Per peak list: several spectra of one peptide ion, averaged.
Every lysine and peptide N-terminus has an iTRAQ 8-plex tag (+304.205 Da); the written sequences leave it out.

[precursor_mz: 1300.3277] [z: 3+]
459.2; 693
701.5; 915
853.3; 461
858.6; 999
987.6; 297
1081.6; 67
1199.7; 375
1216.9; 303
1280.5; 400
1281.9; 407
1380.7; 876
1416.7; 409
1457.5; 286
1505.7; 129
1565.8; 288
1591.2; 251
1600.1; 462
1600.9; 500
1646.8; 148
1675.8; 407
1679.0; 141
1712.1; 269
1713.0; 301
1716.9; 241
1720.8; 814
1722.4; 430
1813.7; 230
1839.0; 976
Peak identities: 459.2 -> y4+, 701.5 -> y6+, 1081.6 -> y10-H2O+, 1199.7 -> b9+, 1281.9 -> b21-H2O++, 1416.7 -> y13-NH3+, 1457.5 -> b24++, 1505.7 -> b25-H2O++, 1591.2 -> y29++ or b27-H2O++, 1600.1 -> b27++, 1712.1 -> b29-H2O++, 1720.8 -> b29++, 1813.7 -> b31++
Likeliest peptide: Q[Gln->pyro-Glu]SQSAPLTVEEQIMTIYTGTNGYLDGLEIGQVR, probability 60% / something unlisted, probability 40%

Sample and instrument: Species: Arabidopsis thaliana. These are CID spectra. Fragment masses are of low resolution, good to about 0.5 m/z.